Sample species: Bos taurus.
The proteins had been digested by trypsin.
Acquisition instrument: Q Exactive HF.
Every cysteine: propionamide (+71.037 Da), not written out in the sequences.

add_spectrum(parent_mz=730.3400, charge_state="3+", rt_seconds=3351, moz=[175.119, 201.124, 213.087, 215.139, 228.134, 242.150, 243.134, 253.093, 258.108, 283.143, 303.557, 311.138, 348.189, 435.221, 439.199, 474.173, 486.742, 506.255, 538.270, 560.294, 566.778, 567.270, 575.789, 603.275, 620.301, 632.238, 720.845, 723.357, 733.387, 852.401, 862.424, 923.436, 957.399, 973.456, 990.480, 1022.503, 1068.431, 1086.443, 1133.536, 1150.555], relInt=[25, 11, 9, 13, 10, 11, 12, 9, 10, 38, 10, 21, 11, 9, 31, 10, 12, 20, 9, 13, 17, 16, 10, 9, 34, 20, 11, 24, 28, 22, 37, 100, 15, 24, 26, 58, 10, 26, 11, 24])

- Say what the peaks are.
  y3 +NSK 348.189
y4 +S 435.221
y5 +A 506.255
y6 +N 620.301
y7 +I 733.387
y8 +E 862.424
y9 +Q 990.480
b3 +YYM(+15.99) 474.173
b5 +AS 632.238
b8 +PDL 957.399
b9 +E 1086.443
y6-NH3 603.275
y9-NH3 973.456
y9-H2O^2+ 486.742
y17-NH3^2+ 923.436
b9-H2O 1068.431
internal PD 213.087
internal LE-CO 215.139
internal IN 228.134
internal IQ 242.150
internal LE 243.134
internal QE 258.108

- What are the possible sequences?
  YYM(+15.99)ASPDLEIQEINASNSK (99%)

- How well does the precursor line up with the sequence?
  Compared with the calculated m/z (730.3404), the error amounts to -0.6 ppm.